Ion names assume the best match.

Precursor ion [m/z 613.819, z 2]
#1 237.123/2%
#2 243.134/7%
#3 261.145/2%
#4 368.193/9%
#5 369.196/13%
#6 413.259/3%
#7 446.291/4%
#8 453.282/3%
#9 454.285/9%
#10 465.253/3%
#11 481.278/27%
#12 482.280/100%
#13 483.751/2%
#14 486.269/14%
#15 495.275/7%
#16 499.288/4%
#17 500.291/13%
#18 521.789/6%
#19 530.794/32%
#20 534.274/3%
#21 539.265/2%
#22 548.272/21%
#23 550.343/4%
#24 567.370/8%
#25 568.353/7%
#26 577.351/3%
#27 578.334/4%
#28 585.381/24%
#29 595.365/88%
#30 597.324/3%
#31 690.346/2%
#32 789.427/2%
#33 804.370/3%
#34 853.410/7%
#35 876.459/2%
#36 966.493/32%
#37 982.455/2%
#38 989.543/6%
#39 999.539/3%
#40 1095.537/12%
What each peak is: y2 (261.145) | b6 (690.346) | b7 (853.410) | b8 (966.493) | b8++ (483.751) | b9 (1095.537) | b9++ (548.272) | y2-H2O (243.134) | b9-H2O++ (539.265)
Shortlist:
* FLKADDYIEI (90%)
Modified residues: none | Share of listed intensity explained: 18% | Bonds covered: 4 of 9 | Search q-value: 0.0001 | Source protein: Deoxynucleoside triphosphate triphosphohydrolase SAMHD1 (SAMHD1, Q9Y3Z3) | Position in protein: 390-399 | Protein's organism: Homo sapiens | Neutral mass: 1225.623 Da | Order taken from the database: F1-D6

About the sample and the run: The biological material was derived from Homo sapiens. The samples were not digested with a protease. For these spectra the fragmentation method was CID.